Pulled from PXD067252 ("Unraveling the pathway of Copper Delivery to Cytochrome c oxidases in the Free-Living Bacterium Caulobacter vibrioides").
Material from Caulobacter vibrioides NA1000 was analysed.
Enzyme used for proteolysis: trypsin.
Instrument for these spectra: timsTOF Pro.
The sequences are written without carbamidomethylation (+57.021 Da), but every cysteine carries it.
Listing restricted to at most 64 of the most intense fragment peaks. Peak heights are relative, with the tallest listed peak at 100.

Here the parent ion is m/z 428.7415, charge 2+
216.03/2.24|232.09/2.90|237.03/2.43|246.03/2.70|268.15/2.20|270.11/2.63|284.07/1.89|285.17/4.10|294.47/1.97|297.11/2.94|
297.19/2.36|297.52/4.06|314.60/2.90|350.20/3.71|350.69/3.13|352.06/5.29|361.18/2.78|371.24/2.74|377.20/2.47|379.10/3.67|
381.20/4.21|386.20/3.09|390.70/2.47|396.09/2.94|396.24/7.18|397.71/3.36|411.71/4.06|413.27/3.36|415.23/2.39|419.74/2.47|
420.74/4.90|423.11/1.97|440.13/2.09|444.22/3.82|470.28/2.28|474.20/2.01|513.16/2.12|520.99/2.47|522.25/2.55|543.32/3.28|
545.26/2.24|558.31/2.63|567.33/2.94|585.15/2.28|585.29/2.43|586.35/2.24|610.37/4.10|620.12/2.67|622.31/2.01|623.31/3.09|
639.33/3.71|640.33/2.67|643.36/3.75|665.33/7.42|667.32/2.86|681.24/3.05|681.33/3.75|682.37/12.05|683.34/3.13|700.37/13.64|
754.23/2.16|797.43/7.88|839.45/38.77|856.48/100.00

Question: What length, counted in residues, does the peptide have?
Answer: A total of 8 residues.

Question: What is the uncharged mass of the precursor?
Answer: The m/z less the proton mass (1.00728), all multiplied by 2, is 855.468 Da.

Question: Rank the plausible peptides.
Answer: RGAKPGDR (confidence 99%)

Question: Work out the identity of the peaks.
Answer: 856.48: precursor, 700.37: y7, 682.37: b7, 665.33: b7-NH3, 396.24: b4-NH3, 285.17: b3, 444.22: y4, 643.36: y6, 413.27: b4, 350.69: y7^2+, 683.34: y7-NH3, 567.33: b6, 419.74: precursor-H2O^2+, 268.15: b3-NH3

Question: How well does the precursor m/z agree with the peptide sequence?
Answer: With a calculated m/z of 428.7410, the error comes to +1.1 ppm.

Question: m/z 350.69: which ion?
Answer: Peak m/z 350.69 -> y7^2+: the last 7 residues (GAKPGDR), charge 2+.